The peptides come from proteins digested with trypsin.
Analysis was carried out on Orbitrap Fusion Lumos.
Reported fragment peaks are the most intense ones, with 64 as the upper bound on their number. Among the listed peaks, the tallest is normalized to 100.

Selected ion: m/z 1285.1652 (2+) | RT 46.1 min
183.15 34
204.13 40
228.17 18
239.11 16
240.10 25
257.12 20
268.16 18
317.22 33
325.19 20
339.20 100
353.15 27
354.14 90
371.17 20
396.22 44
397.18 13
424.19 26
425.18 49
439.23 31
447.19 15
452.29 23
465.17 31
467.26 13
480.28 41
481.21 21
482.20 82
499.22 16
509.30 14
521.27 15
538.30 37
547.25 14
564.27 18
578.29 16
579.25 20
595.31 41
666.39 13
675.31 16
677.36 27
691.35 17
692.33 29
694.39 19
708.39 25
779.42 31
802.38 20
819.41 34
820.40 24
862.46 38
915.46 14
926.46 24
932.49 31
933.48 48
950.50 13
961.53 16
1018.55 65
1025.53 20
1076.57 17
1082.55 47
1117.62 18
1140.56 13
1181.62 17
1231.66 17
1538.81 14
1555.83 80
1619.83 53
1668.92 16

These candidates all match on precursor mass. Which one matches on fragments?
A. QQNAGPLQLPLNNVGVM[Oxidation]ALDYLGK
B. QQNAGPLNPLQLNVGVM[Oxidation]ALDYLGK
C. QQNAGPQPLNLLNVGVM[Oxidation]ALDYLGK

A, peptide QQNAGPLQLPLNNVGVM[Oxidation]ALDYLGK. Matched ions (b and y): 15 for A, 13 for B and 13 for C.

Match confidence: 99%
Peaks accounted for:
- 204.13: y2
- 317.22: y3
- 480.28: y4
- 595.31: y5
- 708.39: y6
- 779.42: y7
- 926.46: y8
- 1025.53: y9
- 1082.55: y10
- 1181.62: y11
- 1619.83: y15
- 257.12: b2
- 371.17: b3
- 499.22: b5
- 950.50: b9
- 862.46: y8-64
- 961.53: y9-64
- 1018.55: y10-64
- 1117.62: y11-64
- 1231.66: y12-64
- 1555.83: y15-64
- 1668.92: y16-64
- 239.11: b2-18
- 240.10: b2-17
- 353.15: b3-18
- 354.14: b3-17
- 424.19: b4-18
- 425.18: b4-17
- 481.21: b5-18
- 482.20: b5-17
- 579.25: b6-17
- 691.35: b7-18
- 692.33: b7-17
- 819.41: b8-18
- 932.49: b9-18
- 933.48: b9-17
- 268.16: GPL internal
- 325.19: PLN internal
- 339.20: PLQ internal
- 396.22: GPLQ internal
- 439.23: PLNN internal
- 447.19: M[Oxidation]ALD internal
- 452.29: PLQL internal
- 538.30: PLNNV internal